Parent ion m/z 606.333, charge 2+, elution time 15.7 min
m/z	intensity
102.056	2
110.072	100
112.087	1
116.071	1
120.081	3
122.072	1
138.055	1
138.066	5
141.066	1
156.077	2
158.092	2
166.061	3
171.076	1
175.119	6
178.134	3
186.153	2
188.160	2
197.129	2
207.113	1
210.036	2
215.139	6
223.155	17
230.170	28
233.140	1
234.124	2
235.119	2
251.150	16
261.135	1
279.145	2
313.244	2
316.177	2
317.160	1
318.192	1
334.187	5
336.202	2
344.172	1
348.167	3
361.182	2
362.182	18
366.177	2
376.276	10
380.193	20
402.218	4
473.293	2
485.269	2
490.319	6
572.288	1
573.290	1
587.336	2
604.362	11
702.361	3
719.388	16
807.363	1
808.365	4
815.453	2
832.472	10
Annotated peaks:
376.28 → y1
490.32 → y2
604.36 → y3
719.39 → y4
832.47 → y5
485.27 → y6^2+
380.19 → b3
473.29 → y2-NH3
587.34 → y3-NH3
702.36 → y4-NH3
815.45 → y5-NH3
362.18 → b3-H2O
102.06 → a1
215.14 → a2
223.16 → int(LH-CO)
251.15 → int(LH)
366.18 → int(HLD)
110.07 → immonium H
230.17 → whole tag
Interpretation: ELHLDNNK(+229.16) (prob. 0.99)
Mods: a TMT 6/10/11-plex tag on K8; Calculated monoisotopic mass: 1210.6509 Da; Cleavages seen: 6 of 7; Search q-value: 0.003

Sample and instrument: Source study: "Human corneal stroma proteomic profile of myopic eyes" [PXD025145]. Sample source (organism): Homo sapiens. Cross-sectional case-control study comparing the corneal stroma proteome of eyes with low versus high myopia, using lenticules removed during small incision lenticule extraction surgery. Nine eyes per group were pooled into three mixtures per group, labelled with TMT and analysed together in one multiplex split into fractions; key proteins were validated by PRM. The protease here was trypsin. How were the spectra acquired? On Q Exactive, using HCD.